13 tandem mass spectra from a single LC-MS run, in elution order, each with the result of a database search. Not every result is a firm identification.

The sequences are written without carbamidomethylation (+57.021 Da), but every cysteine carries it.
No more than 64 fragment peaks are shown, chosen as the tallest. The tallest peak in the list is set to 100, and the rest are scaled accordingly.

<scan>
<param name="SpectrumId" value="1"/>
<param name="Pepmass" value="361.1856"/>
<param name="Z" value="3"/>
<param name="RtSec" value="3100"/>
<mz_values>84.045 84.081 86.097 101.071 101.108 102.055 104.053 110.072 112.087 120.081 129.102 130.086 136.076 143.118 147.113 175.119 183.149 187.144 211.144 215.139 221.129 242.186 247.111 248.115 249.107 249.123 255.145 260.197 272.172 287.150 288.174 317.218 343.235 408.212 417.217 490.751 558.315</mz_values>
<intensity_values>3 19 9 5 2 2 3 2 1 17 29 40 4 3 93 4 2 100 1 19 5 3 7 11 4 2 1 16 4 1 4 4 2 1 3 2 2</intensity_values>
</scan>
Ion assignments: y1 = 175.119, y2 = 272.172, y4++ = 288.174, y6++ = 417.217, y7++ = 490.751, b2 = 249.123, y2-NH3 = 255.145, y4-NH3 = 558.315, y6-H2O++ = 408.212, a2 = 221.129, immonium E-H2O = 84.045, immonium E = 102.055, immonium R-NH3 = 112.087, immonium F = 120.081
Match: TFEEFRPR
Posterior probability: 85%
Formula: C49H72N14O14; Theoretical neutral mass: 1080.5352 Da; Neutral mass: 1080.535 Da

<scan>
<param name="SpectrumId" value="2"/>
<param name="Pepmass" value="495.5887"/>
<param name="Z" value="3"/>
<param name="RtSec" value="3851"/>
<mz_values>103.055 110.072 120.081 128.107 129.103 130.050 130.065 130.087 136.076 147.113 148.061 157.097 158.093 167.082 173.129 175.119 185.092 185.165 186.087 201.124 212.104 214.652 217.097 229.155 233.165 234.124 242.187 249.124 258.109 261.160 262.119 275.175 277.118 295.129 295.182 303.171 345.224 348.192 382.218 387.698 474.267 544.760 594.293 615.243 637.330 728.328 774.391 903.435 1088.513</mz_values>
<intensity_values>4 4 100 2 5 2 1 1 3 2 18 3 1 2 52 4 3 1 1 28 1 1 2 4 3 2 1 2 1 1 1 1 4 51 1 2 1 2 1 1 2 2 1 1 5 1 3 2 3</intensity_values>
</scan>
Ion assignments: y1 = 175.119, y3 = 345.224, y4 = 474.267, y5 = 637.330, y6 = 774.391, y6++ = 387.698, y7 = 903.435, y9 = 1088.513, y9++ = 544.760, y10++ = 594.293, b2 = 185.092, y1-NH3 = 158.093, b2-H2O = 167.082, a2 = 157.097, immonium H = 110.072, immonium Y = 136.076
Match: PSIVGQEHYEVAR
Posterior probability: 90%
Formula: C65H101N19O21; Theoretical neutral mass: 1483.7419 Da; Neutral mass: 1483.744 Da

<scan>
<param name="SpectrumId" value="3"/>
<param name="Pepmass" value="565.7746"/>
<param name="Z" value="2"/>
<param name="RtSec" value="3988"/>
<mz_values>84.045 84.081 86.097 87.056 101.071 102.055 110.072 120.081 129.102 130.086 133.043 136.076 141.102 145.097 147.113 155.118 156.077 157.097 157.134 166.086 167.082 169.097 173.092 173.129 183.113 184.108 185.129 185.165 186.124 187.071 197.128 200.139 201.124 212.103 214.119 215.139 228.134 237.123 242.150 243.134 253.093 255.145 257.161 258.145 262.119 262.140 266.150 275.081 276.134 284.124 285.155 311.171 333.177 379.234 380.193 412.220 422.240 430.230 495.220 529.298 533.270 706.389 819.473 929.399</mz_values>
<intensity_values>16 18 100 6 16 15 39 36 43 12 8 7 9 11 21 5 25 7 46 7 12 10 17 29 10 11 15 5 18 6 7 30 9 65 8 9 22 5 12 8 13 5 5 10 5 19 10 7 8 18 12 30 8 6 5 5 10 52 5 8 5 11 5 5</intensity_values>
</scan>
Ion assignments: none made
Match: not identified
Neutral mass: 1129.535 Da

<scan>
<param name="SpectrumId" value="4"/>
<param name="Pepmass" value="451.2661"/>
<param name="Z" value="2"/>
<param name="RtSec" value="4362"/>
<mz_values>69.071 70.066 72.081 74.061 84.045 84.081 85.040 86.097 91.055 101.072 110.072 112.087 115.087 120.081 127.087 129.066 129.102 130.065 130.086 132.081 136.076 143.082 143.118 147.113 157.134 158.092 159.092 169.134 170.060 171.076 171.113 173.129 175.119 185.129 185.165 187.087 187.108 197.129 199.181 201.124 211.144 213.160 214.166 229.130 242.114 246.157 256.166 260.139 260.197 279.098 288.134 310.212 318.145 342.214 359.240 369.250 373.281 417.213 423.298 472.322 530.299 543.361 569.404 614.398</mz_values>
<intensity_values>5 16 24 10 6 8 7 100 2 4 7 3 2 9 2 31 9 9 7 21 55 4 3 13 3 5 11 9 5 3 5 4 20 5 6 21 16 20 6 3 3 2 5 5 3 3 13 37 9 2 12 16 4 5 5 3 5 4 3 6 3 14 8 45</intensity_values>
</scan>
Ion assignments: y1 = 175.119, y2 = 246.157, y3 = 359.240, y4 = 472.322, y5 = 543.361, y6 = 614.398, b2 = 288.134, y1-NH3 = 158.092, y2-NH3 = 229.130, y3-NH3 = 342.214, a1 = 74.061, a2 = 260.139, int. AAI = 256.166, int. AAII = 369.250, immonium L/I = 86.097, immonium R-NH3 = 112.087, immonium W = 159.092
Match: TWAAIIAR
Posterior probability: 99%
Formula: C42H68N12O10; Theoretical neutral mass: 900.5181 Da; Neutral mass: 900.518 Da

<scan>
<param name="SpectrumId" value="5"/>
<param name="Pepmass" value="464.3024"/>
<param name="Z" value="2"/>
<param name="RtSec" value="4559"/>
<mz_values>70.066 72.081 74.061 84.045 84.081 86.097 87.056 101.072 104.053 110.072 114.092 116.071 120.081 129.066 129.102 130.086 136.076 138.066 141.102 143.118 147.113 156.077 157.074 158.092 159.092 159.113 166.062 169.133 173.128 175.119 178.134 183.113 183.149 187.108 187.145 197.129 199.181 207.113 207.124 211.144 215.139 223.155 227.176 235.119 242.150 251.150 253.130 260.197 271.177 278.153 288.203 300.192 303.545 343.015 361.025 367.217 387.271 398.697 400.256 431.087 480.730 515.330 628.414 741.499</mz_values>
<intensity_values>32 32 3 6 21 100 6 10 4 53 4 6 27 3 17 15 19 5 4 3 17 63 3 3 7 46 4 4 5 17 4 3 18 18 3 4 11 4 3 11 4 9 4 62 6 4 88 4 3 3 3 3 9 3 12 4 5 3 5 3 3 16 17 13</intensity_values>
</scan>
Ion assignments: y1 = 175.119, y2 = 288.203, y3 = 387.271, y4 = 515.330, y5 = 628.414, y6 = 741.499, b2 = 187.108, b3 = 300.192, y1-NH3 = 158.092, y2-NH3 = 271.177, a2 = 159.113, immonium V = 72.081, immonium Q-NH3 = 84.045, immonium L/I = 86.097, immonium Q = 101.072
Match: SVIIQVLR
Posterior probability: 90%
Formula: C42H78N12O11; Theoretical neutral mass: 926.5913 Da; Neutral mass: 926.590 Da

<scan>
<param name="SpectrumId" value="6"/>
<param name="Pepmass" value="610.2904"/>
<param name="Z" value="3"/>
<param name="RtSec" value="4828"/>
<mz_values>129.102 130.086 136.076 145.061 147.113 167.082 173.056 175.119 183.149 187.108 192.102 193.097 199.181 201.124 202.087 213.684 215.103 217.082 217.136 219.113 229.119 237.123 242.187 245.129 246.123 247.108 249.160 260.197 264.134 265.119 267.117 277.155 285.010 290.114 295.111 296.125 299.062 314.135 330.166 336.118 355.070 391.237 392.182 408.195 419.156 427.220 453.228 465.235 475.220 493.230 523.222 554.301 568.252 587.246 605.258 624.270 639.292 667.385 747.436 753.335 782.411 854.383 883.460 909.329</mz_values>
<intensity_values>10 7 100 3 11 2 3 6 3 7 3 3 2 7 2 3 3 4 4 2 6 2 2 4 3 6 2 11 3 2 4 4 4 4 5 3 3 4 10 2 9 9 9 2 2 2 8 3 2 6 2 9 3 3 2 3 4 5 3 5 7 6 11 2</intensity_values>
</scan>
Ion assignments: y1 = 175.119, y3 = 453.228, y4 = 568.252, y5 = 639.292, y6 = 753.335, y7 = 854.383, b5 = 605.258, b5-H2O = 587.246, a2 = 264.134, int. PSE-H2O = 296.125, int. PSE = 314.135, int. SEI = 330.166, int. PSEI = 427.220, immonium Y = 136.076
Match: QYPSEITGVTNADFMR
Posterior probability: 90%
Formula: C79H121N21O27S; Theoretical neutral mass: 1827.8461 Da; Neutral mass: 1827.849 Da

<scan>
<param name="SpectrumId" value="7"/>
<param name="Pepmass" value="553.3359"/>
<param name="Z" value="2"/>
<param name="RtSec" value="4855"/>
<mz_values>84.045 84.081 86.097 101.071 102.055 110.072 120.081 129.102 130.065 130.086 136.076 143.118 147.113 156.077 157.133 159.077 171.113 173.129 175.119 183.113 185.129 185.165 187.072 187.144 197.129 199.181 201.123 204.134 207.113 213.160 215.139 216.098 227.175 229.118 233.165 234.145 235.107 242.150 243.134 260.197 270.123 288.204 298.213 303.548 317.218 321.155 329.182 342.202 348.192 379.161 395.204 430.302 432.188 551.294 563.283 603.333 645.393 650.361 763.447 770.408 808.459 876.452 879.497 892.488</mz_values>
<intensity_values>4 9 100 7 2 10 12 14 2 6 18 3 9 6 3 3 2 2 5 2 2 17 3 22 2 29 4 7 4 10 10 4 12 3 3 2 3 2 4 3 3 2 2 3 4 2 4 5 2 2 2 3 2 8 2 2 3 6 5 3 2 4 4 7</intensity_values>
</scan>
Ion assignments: y1 = 147.113, y2 = 204.134, y3 = 317.218, y4 = 430.302, y6 = 645.393, y7 = 808.459, y8 = 879.497, b2 = 227.175, b3 = 298.213, y1-H2O = 129.102, y1-NH3 = 130.086, a2 = 199.181, int. LG-CO = 143.118, int. LA-CO = 157.133, int. LG = 171.113, int. LA = 185.129, int. AY-CO = 207.113, int. SQ = 216.098, int. AY = 235.107, int. QL = 242.150, int. SQL = 329.182, int. LAY = 348.192, int. YSQ = 379.161, immonium Q-NH3 = 84.045, immonium K-NH3 = 84.081, immonium L/I = 86.097, immonium Q = 101.071, immonium Y = 136.076
Match: LLAYSQLLGK
Posterior probability: 90%
Formula: C52H88N12O14; Theoretical neutral mass: 1104.6543 Da; Neutral mass: 1104.657 Da

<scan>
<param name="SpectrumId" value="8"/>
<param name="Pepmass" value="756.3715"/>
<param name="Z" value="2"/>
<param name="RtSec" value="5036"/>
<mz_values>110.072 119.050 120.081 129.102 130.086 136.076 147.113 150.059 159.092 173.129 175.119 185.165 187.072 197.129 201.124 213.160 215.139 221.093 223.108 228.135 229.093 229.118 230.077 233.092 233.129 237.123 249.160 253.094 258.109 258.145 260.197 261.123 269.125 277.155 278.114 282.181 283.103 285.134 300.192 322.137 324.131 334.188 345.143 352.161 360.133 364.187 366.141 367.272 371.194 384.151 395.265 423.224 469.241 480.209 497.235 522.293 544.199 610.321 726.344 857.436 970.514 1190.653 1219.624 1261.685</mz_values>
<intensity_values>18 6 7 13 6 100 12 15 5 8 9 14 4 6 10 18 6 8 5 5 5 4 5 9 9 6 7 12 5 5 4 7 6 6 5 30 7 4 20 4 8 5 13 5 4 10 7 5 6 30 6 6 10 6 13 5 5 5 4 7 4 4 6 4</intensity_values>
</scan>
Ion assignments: y1 = 150.059, y2 = 221.093, y3 = 278.114, b2 = 258.145, b8 = 857.436, b9 = 970.514, b7-H2O = 726.344, int. TYG = 322.137, immonium Y = 136.076
Match: KEGNDISIITYGAM
Posterior probability: 75%
Neutral mass: 1510.728 Da

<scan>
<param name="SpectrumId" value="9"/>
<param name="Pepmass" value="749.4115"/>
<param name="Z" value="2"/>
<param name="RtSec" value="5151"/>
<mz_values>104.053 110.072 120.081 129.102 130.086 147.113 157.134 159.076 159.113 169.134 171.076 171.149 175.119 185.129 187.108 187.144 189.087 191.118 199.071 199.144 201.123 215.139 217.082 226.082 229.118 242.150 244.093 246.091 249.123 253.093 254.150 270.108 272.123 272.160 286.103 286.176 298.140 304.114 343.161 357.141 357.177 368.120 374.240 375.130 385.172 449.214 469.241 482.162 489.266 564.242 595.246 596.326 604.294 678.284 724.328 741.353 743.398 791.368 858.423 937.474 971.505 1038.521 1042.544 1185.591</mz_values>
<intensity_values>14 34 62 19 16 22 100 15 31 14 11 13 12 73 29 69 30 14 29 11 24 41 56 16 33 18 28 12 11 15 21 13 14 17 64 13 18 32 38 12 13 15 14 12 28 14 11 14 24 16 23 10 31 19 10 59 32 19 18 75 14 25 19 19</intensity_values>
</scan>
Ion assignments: y1 = 175.119, y5 = 596.326, y6 = 743.398, y7 = 858.423, y8 = 971.505, y9 = 1042.544, b2 = 215.139, a2 = 187.144, immonium H = 110.072, immonium F = 120.081
Match: TILQAIDFGHLNR
Posterior probability: 90%
Formula: C67H108N20O19; Theoretical neutral mass: 1496.8100 Da; Neutral mass: 1496.808 Da

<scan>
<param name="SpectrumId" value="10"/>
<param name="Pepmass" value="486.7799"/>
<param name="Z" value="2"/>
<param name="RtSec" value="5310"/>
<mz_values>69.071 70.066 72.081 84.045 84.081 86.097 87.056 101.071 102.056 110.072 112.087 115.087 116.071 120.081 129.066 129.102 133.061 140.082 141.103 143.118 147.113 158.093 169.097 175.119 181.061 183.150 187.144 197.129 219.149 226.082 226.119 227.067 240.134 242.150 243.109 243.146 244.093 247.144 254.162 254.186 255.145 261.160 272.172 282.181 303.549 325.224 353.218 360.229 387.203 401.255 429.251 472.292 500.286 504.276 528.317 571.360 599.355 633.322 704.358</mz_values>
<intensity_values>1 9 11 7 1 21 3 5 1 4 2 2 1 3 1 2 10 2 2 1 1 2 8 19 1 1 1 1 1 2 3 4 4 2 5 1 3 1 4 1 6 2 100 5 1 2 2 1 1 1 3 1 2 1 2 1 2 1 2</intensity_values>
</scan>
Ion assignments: y1 = 133.061, b2 = 169.097, b3 = 240.134, b4 = 353.218, b5 = 500.286, b6 = 599.355, y2-H2O = 243.109, y2-NH3 = 244.093, a2 = 141.103, a4 = 325.224, a5 = 472.292, a6 = 571.360, int. PAI = 282.181, int. IFV = 360.229, int. PAIF = 429.251, int. PAIFV = 528.317, immonium P = 70.066, immonium V = 72.081, immonium Q-NH3 = 84.045, immonium L/I = 86.097, immonium N = 87.056, immonium Q = 101.071, immonium F = 120.081
Match: APAIFVIQN
Posterior probability: 80%
Neutral mass: 971.545 Da

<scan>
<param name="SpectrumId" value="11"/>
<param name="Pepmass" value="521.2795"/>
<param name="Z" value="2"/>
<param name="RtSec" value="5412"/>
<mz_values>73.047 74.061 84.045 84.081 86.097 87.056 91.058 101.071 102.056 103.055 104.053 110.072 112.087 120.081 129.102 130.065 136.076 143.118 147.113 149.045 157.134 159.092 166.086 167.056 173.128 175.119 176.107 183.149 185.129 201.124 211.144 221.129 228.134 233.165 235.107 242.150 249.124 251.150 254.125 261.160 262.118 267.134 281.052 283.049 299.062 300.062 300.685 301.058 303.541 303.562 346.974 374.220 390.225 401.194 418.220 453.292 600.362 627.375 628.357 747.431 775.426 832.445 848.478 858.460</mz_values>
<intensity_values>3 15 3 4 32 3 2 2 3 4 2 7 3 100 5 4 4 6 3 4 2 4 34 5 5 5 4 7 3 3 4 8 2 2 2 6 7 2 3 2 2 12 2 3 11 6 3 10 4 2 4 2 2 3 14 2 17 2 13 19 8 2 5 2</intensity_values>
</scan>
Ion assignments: y1 = 166.086, y2 = 267.134, b2 = 262.118, b3 = 418.220, b5 = 628.357, b6 = 775.426, y2-H2O = 249.124, b3-NH3 = 401.194, b7-H2O = 858.460, a3 = 390.225, a5 = 600.362, a6 = 747.431, int. PI-CO = 183.149, int. PI = 211.144, int. IF-CO = 233.165, int. IF = 261.160, immonium T = 74.061, immonium L/I = 86.097, immonium N = 87.056, immonium R-NH3 = 112.087, immonium F = 120.081
Match: FNRPIFTF
Posterior probability: 95%
Formula: C52H72N12O11; Theoretical neutral mass: 1040.5444 Da; Neutral mass: 1040.544 Da

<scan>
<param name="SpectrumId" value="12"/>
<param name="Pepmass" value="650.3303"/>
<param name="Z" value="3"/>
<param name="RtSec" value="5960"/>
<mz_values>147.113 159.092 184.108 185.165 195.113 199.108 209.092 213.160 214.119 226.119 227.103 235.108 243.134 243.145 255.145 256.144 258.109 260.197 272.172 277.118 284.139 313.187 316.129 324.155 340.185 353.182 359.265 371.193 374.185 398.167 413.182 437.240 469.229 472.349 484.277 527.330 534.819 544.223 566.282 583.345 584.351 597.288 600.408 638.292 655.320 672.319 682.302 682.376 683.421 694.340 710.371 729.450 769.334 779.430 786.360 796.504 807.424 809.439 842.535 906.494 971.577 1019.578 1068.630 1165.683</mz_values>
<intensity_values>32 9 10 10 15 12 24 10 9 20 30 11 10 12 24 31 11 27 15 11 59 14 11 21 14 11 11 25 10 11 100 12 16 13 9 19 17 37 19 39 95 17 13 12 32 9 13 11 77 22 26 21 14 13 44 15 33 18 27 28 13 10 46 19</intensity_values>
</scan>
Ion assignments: y2 = 272.172, y5 = 527.330, y6 = 584.351, y7 = 683.421, y8 = 796.504, y2-NH3 = 255.145, b5-H2O = 398.167
Match: ETGAGFEFENAIVGGVVPR
Posterior probability: 90%
Formula: C87H133N23O28; Theoretical neutral mass: 1947.9690 Da; Neutral mass: 1947.969 Da

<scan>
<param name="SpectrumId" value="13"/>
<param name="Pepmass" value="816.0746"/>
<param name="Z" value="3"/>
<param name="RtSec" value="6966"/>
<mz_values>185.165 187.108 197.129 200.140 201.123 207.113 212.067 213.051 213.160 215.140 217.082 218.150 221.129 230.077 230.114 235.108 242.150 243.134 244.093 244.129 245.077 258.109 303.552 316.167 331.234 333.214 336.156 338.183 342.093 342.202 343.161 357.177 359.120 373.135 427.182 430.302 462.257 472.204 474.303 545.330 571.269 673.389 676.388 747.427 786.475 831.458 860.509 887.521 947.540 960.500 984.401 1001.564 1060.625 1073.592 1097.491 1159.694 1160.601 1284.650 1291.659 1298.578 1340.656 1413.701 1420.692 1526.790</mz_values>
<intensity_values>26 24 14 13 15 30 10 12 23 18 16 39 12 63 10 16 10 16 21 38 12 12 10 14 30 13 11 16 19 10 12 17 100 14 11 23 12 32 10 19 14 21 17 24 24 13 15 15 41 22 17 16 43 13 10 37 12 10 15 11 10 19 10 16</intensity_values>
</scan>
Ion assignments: none made
Match: none found
Neutral mass: 2445.202 Da

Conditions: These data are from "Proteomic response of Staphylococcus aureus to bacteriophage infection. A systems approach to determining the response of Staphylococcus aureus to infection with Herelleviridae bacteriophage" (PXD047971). The sample material stems from Staphylococcus aureus. The study asks how a phage-resistant clinical Staphylococcus aureus strain of sequence type 239 responds to infection with a Herelleviridae phage. Exponential cultures were either infected with phage vB_SauM-515A1 at MOI 10 or left uninfected for 30 min, in three biological replicates, and analysed by proteomics alongside transcriptomics. The enzyme used for digestion was trypsin. Measured on Q Exactive HF.